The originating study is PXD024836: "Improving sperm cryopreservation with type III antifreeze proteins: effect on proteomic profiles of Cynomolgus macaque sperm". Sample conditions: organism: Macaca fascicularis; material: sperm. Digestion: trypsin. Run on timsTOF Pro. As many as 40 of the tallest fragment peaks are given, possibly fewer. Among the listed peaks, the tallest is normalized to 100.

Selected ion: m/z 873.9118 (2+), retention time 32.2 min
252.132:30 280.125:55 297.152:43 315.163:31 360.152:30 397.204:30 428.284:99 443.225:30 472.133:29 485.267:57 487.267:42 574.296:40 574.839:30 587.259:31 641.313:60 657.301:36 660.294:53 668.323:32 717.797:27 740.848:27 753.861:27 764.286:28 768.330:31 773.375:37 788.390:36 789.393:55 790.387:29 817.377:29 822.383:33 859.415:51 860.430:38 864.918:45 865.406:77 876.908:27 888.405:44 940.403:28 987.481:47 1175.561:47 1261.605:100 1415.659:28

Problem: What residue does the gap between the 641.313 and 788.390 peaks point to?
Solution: For a gap of 147.077, the match is phenylalanine (F), with residue mass 147.068.

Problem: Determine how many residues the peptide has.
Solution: Residue count: 15.

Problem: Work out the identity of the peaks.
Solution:
641.313 → y5
788.390 → y6
859.415 → y7
987.481 → y8
1175.561 → y10
773.375 → y13^2
315.163 → b3
443.225 → b4
888.405 → b8
1415.659 → y12-17
297.152 → b3-18
864.918 → precursor-18^2
865.406 → precursor-17^2

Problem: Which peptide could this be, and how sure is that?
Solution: NSIQESTQAFDEHLK
Probability correct: 0.99

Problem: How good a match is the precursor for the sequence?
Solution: Compared with the calculated m/z (873.9183), the error amounts to -7.4 ppm.